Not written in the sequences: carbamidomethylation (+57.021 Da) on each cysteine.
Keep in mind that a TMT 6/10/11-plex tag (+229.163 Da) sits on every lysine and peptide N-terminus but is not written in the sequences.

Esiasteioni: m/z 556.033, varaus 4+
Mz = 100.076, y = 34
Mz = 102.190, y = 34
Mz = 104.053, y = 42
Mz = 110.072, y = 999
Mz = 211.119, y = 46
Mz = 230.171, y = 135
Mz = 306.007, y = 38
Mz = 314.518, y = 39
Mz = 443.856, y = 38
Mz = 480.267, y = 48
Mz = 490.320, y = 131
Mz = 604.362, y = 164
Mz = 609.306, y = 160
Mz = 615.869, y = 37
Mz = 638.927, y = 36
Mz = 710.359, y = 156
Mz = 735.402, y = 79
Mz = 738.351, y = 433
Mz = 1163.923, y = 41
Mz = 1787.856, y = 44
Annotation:
- 490.320: y3 +GGK
- 604.362: y4 +N
- 735.402: y5 +M
- 480.267: b2 +SY
- 609.306: b3 +E
- 738.351: b4 +E
- 710.359: a4
- 104.053: imm. M
- 110.072: imm. H
- 230.171: intact tag
Assignment: SYEEHIPYTHMNGGK 90%
Modifications: only the fixed ones
Calculated monoisotopic mass: 2220.1039 Da
Intensity explained: 86%
Bond coverage: 6 of 14
Organism: Homo sapiens
Neutral mass: 2220.103 Da
Order taken from the database: S1-Y2, H5-H10, G13-K15

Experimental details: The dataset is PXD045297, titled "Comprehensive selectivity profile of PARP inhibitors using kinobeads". Sample from Homo sapiens. Sample conditions: material: lysate mix of HEK293, K-562, HepG2 cells and placenta; method: kinobeads pull-down, TMT labelled. The peptides result from digestion with trypsin.